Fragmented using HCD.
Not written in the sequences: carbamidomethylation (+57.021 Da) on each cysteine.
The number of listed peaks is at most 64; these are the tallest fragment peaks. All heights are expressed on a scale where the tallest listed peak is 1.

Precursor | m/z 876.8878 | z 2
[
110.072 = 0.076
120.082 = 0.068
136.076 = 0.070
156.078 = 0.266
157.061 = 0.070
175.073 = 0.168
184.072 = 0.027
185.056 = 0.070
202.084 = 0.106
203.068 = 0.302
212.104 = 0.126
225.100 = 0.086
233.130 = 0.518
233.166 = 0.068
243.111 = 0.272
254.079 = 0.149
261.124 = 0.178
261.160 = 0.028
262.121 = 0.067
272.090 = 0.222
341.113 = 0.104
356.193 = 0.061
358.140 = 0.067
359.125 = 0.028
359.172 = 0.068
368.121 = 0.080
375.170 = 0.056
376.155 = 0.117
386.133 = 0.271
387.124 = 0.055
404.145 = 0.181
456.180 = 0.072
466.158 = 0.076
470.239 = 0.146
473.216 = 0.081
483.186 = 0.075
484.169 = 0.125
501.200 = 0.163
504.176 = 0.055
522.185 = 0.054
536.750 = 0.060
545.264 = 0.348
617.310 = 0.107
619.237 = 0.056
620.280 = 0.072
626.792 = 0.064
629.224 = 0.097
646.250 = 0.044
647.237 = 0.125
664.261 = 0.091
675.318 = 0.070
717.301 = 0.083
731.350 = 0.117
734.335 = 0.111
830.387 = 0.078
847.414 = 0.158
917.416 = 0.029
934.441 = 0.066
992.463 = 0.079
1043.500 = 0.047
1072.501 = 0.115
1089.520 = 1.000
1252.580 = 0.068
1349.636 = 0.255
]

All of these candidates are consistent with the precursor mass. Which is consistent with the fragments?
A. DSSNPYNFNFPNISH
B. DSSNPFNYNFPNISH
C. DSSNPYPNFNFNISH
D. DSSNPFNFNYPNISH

DSSNPYPNFNFNISH, choice C.

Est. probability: 0.99
Peak annotations: 110.072 is imm(H), 120.082 is imm(F), 136.076 is imm(Y), 156.078 is y1+, 175.073 is a2+, 184.072 is int(SN-H2O), 185.056 is b2-H2O+, 202.084 is int(SN), 203.068 is b2+, 212.104 is int(NP), 225.100 is y2-H2O+, 233.130 is int(PY-CO), 243.111 is y2+, 261.124 is int(PY), 262.121 is int(NF), 272.090 is b3-H2O+, 356.193 is y3+, 359.172 is int(PNF), 375.170 is int(NPY), 386.133 is b4-H2O+, 404.145 is b4+, 470.239 is y4+, 473.216 is int(PNFN), 483.186 is b5-H2O+, 484.169 is b5-NH3+, 501.200 is b5+, 536.750 is y9-NH3++, 545.264 is y9++, 617.310 is y5+, 626.792 is y10++, 646.250 is b6-H2O+, 647.237 is b6-NH3+, 664.261 is b6+, 675.318 is y11++, 731.350 is y6+, 734.335 is int(PNFNFN), 992.463 is y8+, 1072.501 is y9-NH3+, 1089.520 is y9+, 1252.580 is y10+, 1349.636 is y11+